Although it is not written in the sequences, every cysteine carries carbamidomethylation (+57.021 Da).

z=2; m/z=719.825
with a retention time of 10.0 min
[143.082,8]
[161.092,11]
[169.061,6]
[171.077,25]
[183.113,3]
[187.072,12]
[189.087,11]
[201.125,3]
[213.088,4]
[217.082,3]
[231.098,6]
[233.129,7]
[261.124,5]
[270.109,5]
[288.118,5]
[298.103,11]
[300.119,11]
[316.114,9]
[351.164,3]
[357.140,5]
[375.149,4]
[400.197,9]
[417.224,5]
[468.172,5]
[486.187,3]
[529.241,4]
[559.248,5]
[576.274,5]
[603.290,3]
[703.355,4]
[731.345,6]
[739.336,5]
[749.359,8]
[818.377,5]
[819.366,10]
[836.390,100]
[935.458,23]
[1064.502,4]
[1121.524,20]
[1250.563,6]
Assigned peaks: 576.274: y5+; 739.336: y6+; 836.390: y7+; 935.458: y8+; 1064.502: y9+; 1121.524: y10+; 1250.563: y11+; 189.087: b2+; 375.149: b4+; 217.082: y2-NH3+; 559.248: y5-NH3+; 818.377: y7-H2O+; 819.366: y7-NH3+; 171.077: b2-H2O+; 300.119: b3-H2O+; 357.140: b4-H2O+; 486.187: b5-H2O+; 161.092: a2+; 169.061: int. EG-H2O; 187.072: int. EG; 213.088: int. TE-H2O; 231.098: int. TE; 233.129: int. PY-CO; 261.124: int. PY; 270.109: int. TEG-H2O; 288.118: int. TEG; 298.103: int. EGE-H2O; 316.114: int. EGE; 417.224: int. PYR; 603.290: int. PYREG; 731.345: int. PYREGQ
Proposed peptides:
1) STEGEVPYREGQS [very high, 99%]
Modifications: none; Molecular formula: C59H91N17O25; Share of listed intensity explained: 88%; Cleavages seen: 7 of 12; Precursor neutral mass: 1437.635 Da; Residues whose order the peaks leave open: S1-T2, R9-S13

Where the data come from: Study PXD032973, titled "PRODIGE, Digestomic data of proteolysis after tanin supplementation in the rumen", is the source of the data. Origin (species): Medicago x varia. The peptides were analyzed without enzymatic digestion.